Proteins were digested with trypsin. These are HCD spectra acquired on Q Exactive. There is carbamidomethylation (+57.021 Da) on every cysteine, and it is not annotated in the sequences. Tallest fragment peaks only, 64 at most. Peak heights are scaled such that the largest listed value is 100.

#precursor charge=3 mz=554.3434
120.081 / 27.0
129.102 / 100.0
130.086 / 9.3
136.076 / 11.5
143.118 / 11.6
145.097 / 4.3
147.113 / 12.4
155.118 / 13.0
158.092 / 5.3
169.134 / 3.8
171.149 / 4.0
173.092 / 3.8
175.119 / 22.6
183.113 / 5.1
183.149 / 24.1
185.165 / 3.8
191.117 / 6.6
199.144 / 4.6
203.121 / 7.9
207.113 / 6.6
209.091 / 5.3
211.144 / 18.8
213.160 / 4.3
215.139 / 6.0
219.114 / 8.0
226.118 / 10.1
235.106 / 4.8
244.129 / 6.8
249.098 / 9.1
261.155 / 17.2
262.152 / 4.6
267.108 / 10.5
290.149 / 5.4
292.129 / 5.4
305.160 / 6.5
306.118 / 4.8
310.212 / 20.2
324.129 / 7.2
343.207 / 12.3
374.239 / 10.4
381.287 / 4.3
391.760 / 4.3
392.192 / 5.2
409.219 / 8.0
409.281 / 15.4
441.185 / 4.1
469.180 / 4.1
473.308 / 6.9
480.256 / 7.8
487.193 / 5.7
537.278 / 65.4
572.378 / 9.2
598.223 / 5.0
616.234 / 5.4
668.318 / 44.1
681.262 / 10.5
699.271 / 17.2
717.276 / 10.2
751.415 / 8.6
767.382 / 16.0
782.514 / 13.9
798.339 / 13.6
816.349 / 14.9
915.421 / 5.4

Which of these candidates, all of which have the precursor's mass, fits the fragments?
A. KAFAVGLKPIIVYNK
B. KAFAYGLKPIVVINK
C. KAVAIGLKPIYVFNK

Choose B, KAFAYGLKPIVVINK. Matching the b and y ions to the spectrum gives 3 for A, 8 for B and 2 for C.

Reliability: 99%
Peak assignments: 147.11 = y1+, 261.16 = y2+, 374.24 = y3+, 473.31 = y4+, 572.38 = y5+, 782.51 = y7+, 391.76 = y7++, 751.42 = b7+, 129.10 = y1-H2O+, 130.09 = y1-NH3+, 244.13 = y2-NH3+, 183.11 = b2-NH3+, 120.08 = F immonium, 136.08 = Y immonium